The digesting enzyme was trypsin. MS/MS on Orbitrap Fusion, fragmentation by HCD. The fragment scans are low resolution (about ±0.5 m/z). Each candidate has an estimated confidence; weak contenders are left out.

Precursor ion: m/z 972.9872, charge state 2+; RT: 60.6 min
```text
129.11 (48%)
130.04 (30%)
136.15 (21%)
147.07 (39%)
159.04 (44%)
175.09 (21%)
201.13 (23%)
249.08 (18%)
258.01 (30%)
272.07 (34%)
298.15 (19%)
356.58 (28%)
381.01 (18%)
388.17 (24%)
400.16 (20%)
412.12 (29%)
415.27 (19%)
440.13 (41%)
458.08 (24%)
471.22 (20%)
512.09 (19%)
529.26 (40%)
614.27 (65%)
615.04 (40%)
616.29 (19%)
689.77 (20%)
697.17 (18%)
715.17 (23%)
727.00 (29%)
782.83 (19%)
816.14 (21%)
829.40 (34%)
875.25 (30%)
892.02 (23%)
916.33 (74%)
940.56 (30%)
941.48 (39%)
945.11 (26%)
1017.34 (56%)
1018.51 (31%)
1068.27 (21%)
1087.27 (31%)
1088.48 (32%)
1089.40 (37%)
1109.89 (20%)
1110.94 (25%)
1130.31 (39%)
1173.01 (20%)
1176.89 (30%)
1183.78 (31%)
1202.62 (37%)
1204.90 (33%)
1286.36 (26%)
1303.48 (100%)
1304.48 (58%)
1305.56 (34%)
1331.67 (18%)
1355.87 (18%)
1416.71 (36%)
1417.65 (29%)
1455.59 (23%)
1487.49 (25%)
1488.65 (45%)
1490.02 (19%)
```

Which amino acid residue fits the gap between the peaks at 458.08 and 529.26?
Observed 71.18, residue mass 71.04, matched to alanine (A).

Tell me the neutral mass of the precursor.
First m/z − 1.00728, then × 2: 1943.960 Da.

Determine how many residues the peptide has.
It has 19 residues.

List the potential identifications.
EAAWAITNATSGGTPEQIK - 99%

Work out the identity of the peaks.
mz,ion
129.11,y1-H2O
147.07,y1
159.04,W immonium
201.13,b2
272.07,b3
388.17,y3
440.13,b4-H2O
458.08,b4
529.26,b5
614.27,y5
829.40,y8
916.33,y9
1017.34,y10
1018.51,y10+i
1088.48,y11
1202.62,y12
1303.48,y13
1304.48,y13+i
1331.67,b14
1416.71,y14
1417.65,y14+i

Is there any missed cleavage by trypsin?
No site was missed.

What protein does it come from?
Importin subunit alpha (kpna6.S, A0A8J1MD28), residues 404 to 422 (other genes whose proteins hold it: 1).

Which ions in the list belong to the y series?
y1, y3, y5, y8, y9, y10, y11, y12, y13 and y14.

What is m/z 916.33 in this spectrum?
The ion observed at m/z 916.33 is y9. It represents the last 9 residues (SGGTPEQIK), charge 1+.